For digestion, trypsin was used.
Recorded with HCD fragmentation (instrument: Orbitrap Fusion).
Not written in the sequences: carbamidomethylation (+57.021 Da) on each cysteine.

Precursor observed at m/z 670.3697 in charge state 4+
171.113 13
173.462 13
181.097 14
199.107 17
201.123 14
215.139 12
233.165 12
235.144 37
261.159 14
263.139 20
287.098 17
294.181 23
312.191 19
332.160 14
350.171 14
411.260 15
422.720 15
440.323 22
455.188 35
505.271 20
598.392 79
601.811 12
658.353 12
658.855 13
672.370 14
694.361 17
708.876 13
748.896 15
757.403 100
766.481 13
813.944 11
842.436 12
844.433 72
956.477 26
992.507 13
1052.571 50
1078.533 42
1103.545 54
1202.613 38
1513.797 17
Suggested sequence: KVVISAPAGNDLPTIVFNTNHETLK
Match probability: 99%
Chemical formula: C120H196N32O37
Calculated mass: 2677.4439 Da
Precursor neutral mass: 2677.450 Da
Order taken from the database: K1-I4, S5-A6, G9-D11, T19-K25
Peak labels:
| m/z | ion |
|---|---|
| 757.403 | y(13)++ |
| 598.392 | b(6)+ |
| 1103.545 | y(9)+ |
| 1052.571 | b(11)+ |
| 1202.613 | y(10)+ |
| 455.188 | int. PAGND |
| 956.477 | y(8)+ |
| 294.181 | int. LPT-H2O |
| 440.323 | b(4)+ |
| 505.271 | y(13)+++ |
| 312.191 | int. LPT |
| 287.098 | int. GND |
| 1513.797 | y(13)+ |
| 199.107 | int. PT |
| 694.361 | y(19)+++ |
| 411.260 | int. PTIV |
| 748.896 | y(13)-NH3++ |
| 181.097 | int. PT-H2O |
| 672.370 | int. PTIVFN |
| 201.123 | int. IS |
| 766.481 | b(8)+ |
| 171.113 | int. PT-CO |
| 658.855 | y(11)++ 13C |
| 708.876 | y(12)++ |
| 992.507 | y(18)++ |
| 658.353 | y(11)++ |
| 842.436 | y(7)+ |
| 601.811 | y(10)++ |
| 215.139 | int. TI |
| 813.944 | y(14)++ |